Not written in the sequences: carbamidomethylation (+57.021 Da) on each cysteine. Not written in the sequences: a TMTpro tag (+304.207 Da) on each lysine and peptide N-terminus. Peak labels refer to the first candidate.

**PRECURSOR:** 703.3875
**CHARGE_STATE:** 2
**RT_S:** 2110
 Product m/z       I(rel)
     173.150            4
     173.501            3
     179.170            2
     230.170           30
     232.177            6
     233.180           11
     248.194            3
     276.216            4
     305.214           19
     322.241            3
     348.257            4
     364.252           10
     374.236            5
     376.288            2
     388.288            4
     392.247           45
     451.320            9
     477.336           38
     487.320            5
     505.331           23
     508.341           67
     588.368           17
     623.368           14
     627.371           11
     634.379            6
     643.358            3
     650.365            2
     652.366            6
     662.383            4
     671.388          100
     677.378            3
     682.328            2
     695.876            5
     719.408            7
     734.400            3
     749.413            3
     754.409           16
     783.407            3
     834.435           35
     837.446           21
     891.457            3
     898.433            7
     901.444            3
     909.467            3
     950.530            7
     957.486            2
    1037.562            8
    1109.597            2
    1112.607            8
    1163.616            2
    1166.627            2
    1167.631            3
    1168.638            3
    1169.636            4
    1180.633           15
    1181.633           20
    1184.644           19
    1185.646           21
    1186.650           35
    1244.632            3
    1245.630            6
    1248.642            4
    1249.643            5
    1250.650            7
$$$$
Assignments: 305.214 = tag ion | 364.252 = a1 | 392.247 = b1 | 451.320 = y1 | 477.336 = a2 | 487.320 = b2-18 | 505.331 = b2 | 508.341 = y2 | 588.368 = b3-64 | 623.368 = y3 | 652.366 = b3 | 671.388 = prec-64^2+ | 719.408 = b4-64 | 754.409 = y4 | 783.407 = b4 | 834.435 = b5-64 | 837.446 = y5-64 | 891.457 = b6-64 | 898.433 = b5 | 901.444 = y5 | 950.530 = y6-64
Sequences that fit: {"SIM(+15.99)MDGK": 0.99}
PTMs: oxidation on M3; Elemental formula: C47[13C]14H106N10[15N]4O18S2; Monoisotopic mass: 1404.7602 Da; Intensity explained: 60%; Backbone bonds with an ion: 6 of 6; Protein match: Glucose-6-phosphate isomerase (Gpi, Q6P6V0); Position in protein: 110-116; Protein's organism: Rattus norvegicus; Measured neutral mass: 1404.760 Da

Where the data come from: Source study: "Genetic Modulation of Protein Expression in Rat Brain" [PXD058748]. organism=Rattus norvegicus. Sample details: material: whole brain. The proteins underwent trypsin digestion. Run on Orbitrap Fusion, fragmented with HCD.